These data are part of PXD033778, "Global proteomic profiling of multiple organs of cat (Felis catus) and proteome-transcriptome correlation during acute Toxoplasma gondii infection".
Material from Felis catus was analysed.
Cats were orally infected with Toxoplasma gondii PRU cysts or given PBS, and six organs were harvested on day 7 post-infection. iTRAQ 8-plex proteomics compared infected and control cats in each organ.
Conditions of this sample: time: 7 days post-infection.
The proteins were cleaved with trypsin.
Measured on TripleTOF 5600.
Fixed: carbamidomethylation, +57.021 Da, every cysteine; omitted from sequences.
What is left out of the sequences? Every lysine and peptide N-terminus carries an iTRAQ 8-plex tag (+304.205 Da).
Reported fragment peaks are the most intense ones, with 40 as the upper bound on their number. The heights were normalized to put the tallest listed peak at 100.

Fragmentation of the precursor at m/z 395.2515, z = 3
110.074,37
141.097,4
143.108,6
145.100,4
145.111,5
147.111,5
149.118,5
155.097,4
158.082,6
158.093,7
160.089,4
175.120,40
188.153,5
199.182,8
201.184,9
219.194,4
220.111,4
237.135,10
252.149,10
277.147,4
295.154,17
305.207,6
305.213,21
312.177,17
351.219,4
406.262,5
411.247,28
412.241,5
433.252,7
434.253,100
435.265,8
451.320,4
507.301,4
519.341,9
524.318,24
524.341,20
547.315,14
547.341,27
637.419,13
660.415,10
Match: ELLLVHR
How sure: 0.99
Modifications: only the fixed ones | Chemical formula: C47[13C]7H94N15[15N]O13 | Calculated mass: 1182.7391 Da | Error: -5.5 ppm | Protein match: Hexosyltransferase (B3GNT3, A0ABI8ASY9) | Organism: Felis catus | Stretches of unproven order: none
Fragment assignments: 434.253 is b1, 175.120 is y1, 110.074 is immonium H, 411.247 is y3, 547.341 is b2, 305.213 is cleaved tag, 295.154 is y2-17, 312.177 is y2, 637.419 is y5, 660.415 is b3, 237.135 is internal VH, 519.341 is a2, 158.093 is y1-17, 406.262 is a1, 507.301 is y4-17